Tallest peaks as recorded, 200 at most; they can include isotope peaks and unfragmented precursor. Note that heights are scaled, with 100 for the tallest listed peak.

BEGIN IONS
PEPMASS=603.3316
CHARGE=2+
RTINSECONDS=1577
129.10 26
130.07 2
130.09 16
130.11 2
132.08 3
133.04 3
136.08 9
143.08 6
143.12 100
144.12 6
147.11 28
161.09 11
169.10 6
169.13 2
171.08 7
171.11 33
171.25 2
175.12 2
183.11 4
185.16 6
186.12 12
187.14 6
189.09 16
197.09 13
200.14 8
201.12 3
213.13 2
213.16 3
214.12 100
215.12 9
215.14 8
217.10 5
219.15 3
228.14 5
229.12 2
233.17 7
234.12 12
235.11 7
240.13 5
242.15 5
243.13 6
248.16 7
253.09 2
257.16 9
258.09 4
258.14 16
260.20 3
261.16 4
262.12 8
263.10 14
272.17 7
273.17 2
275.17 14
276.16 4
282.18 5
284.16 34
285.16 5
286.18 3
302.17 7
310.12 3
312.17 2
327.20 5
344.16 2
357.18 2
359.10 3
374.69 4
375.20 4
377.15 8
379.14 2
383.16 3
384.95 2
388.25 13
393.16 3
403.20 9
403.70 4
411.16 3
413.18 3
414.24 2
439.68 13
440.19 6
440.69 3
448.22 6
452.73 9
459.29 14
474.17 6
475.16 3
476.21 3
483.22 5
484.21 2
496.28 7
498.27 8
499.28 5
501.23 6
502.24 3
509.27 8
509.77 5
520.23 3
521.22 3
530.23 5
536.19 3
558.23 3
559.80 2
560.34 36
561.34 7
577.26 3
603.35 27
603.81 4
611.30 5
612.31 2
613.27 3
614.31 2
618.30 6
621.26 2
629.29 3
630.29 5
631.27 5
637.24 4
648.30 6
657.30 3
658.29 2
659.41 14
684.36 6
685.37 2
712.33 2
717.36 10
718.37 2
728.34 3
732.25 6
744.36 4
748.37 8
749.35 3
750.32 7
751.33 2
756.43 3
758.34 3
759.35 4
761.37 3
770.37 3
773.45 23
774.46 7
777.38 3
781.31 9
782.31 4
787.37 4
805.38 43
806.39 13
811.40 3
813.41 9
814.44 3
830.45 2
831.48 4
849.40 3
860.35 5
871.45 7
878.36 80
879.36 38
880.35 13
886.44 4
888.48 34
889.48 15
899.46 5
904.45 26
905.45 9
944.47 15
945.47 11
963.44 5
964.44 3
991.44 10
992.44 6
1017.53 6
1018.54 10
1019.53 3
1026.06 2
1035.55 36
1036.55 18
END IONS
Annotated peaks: 129.10 -> y1-H2O | 130.09 -> y1-NH3 | 130.11 -> y1-H2O 13C | 143.12 -> a2 | 144.12 -> a2 13C | 147.11 -> y1 | 171.11 -> b2 | 257.16 -> y2-H2O | 258.14 -> y2-NH3 | 275.17 -> y2 | 286.18 -> TAI internal | 377.15 -> FDN internal | 388.25 -> y3 | 414.24 -> TAIQ internal | 459.29 -> y4 | 509.27 -> y9-H2O++ | 509.77 -> y9-H2O++ 13C | 530.23 -> b5-NH3 | 560.34 -> y5 | 561.34 -> y5 13C | 629.29 -> b6-NH3 | 659.41 -> y6 | 756.43 -> y7-NH3 | 773.45 -> y7 | 774.46 -> y7 13C | 871.45 -> y8-NH3 | 888.48 -> y8 | 889.48 -> y8 13C | 1017.53 -> y9-H2O | 1035.55 -> y9 | 1036.55 -> y9 13C
Proposed peptide: AVFDNVTAIQK
Confidence: high, 99%
Other contenders: none
Theoretical neutral mass: 1204.6452 Da | Measured neutral mass: 1204.649 Da

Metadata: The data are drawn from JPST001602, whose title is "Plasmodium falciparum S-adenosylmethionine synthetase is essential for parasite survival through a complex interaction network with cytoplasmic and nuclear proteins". Experimental condition: organism: Plasmodium falciparum; strain: NF54; extract: streptavidin pull-down of biotinylated proteins; method: nanoLC-MS/MS Orbitrap Exploris 480 DDA positive mode. Enzyme used for proteolysis: trypsin. Note that fragmentation was by HCD.